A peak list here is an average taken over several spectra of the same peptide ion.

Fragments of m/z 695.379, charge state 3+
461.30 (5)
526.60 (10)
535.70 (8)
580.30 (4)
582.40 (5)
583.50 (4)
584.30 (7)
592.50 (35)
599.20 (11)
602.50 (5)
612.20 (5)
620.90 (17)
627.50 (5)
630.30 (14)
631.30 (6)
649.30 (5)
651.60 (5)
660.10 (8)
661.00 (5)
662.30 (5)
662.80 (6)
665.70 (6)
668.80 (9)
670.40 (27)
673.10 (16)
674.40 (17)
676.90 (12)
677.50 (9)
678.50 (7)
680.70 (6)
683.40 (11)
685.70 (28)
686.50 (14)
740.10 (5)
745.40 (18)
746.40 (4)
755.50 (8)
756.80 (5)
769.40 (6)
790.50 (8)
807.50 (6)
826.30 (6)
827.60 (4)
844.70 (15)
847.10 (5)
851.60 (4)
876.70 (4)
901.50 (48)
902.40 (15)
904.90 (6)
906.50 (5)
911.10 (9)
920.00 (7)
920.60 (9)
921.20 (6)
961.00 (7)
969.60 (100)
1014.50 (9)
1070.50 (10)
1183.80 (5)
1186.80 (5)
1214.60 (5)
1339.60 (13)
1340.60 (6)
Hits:
- NENLINATSLLGVDPSSLVK	high
Modifications: none; Formula: C90H154N24O32; Calculated mass: 2083.1161 Da; Bond coverage: 11 of 19; Protein match: Myosin-52 (myo52, O94477)
Assignments:
461.30 (5) ?
526.60 (10) ?
535.70 (8) b10 2+
580.30 (4) ?
582.40 (5) ?
583.50 (4) ?
584.30 (7) b5
592.50 (35) b11 2+
599.20 (11) ?
602.50 (5) ?
612.20 (5) ?
620.90 (17) b12 2+
627.50 (5) ?
630.30 (14) y6
631.30 (6) y6 isotope
649.30 (5) ?
651.60 (5) ?
660.10 (8) ?
661.00 (5) ?
662.30 (5) ?
662.80 (6) ?
665.70 (6) ?
668.80 (9) ?
670.40 (27) b13 2+
673.10 (16) ?
674.40 (17) ?
676.90 (12) ?
677.50 (9) ?
678.50 (7) ?
680.70 (6) ?
683.40 (11) ?
685.70 (28) ?
686.50 (14) ?
740.10 (5) ?
745.40 (18) y7
746.40 (4) y7 isotope
755.50 (8) ?
756.80 (5) ?
769.40 (6) b7
790.50 (8) ?
807.50 (6) y16 2+
826.30 (6) ?
827.60 (4) ?
844.70 (15) ?
847.10 (5) ?
851.60 (4) ?
876.70 (4) ?
901.50 (48) y9
902.40 (15) y9 isotope
904.90 (6) ?
906.50 (5) ?
911.10 (9) b18-H2O 2+
920.00 (7) b18 2+
920.60 (9) ?
921.20 (6) ?
961.00 (7) ?
969.60 (100) b19 2+
1014.50 (9) y10
1070.50 (10) b10
1183.80 (5) ?
1186.80 (5) ?
1214.60 (5) y12
1339.60 (13) b13
1340.60 (6) b13 isotope

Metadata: The origin of the sample is Schizosaccharomyces pombe. Note that fragmentation was by CID. Fragment masses are of low resolution, good to about 0.5 m/z.